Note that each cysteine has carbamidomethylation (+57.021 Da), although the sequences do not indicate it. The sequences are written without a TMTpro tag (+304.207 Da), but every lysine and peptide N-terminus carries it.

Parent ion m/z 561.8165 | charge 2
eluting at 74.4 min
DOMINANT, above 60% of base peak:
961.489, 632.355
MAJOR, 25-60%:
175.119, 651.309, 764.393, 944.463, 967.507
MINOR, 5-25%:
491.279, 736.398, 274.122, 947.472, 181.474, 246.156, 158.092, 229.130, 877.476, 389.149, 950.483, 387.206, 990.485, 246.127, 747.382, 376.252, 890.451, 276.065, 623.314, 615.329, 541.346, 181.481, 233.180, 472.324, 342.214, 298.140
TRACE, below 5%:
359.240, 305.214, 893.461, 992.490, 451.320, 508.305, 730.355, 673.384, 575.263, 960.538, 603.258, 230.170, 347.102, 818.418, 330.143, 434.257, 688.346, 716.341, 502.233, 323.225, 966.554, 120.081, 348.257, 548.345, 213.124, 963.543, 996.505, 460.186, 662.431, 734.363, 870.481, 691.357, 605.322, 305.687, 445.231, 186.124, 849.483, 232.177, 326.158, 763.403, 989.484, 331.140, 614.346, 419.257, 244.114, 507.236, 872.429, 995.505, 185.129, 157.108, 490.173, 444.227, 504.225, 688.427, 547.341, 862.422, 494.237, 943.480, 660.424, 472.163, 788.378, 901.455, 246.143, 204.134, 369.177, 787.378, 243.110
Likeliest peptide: ADCLIAR, probability 50%; else ADCLLAR, probability 50%
The I/L forms fit the peaks equally well.
Measured neutral mass: 1121.618 Da
Fragment ions (top candidate): 632.355 -> y5; 175.119 -> y1; 651.309 -> b3; 764.393 -> b4; 491.279 -> b2; 736.398 -> a4; 274.122 -> int CL; 246.156 -> y2; 158.092 -> y1-NH3; 229.130 -> y2-NH3; 877.476 -> b5; 389.149 -> int DCL; 387.206 -> int CLI; 246.127 -> int CL-CO; 747.382 -> y6; 376.252 -> b1; 276.065 -> int DC; 623.314 -> a3; 615.329 -> y5-NH3; 472.324 -> y4; 342.214 -> y3-NH3; 359.240 -> y3; 305.214 -> intact tag; 730.355 -> y6-NH3; 502.233 -> int DCLI; 348.257 -> a1; 849.483 -> a5; 185.129 -> int IA; 157.108 -> y1-H2O

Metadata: The study's record names Homo sapiens and Mus musculus. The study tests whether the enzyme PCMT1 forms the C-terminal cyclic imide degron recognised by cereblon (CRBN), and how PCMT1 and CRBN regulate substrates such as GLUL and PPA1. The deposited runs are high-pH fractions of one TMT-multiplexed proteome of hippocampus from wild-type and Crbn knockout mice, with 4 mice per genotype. Sample conditions: run type: fraction series; material: hippocampus; tmt channels: wild type and Crbn knockout mice (4 each); fraction: 4. Proteins were cut into peptides with trypsin. The peptide ions were fragmented by HCD; the mass spectrometer was Orbitrap Eclipse.